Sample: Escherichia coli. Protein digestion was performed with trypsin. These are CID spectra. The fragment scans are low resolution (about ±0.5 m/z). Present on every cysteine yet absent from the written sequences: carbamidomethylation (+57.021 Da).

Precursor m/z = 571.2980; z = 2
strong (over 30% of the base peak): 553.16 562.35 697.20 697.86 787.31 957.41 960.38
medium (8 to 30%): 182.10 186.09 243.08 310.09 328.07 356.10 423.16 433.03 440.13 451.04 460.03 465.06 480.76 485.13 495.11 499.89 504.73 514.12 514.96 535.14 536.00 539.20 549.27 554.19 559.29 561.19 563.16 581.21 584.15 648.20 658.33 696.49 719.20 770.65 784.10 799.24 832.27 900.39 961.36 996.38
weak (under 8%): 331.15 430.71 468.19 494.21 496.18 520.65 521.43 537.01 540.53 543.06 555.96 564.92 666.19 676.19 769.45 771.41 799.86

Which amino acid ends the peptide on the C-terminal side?
Tyrosine, symbol Y.

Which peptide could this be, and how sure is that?
VVYAQSALGAY (99%)

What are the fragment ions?
- parent-H2O++, 562.35
- b10, 960.38
- b5, 561.19
- b10 iso1, 961.36
- b8, 832.27
- y6, 581.21
- y4, 423.16
- y1, 182.10
- b7, 719.20
- b6, 648.20
- y3, 310.09
- b4, 433.03
- y5, 494.21

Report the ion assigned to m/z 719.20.
m/z 719.20 = b7; the first 7 residues (VVYAQSA), charge 1+.

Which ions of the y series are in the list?
y1, y3, y4, y5 and y6.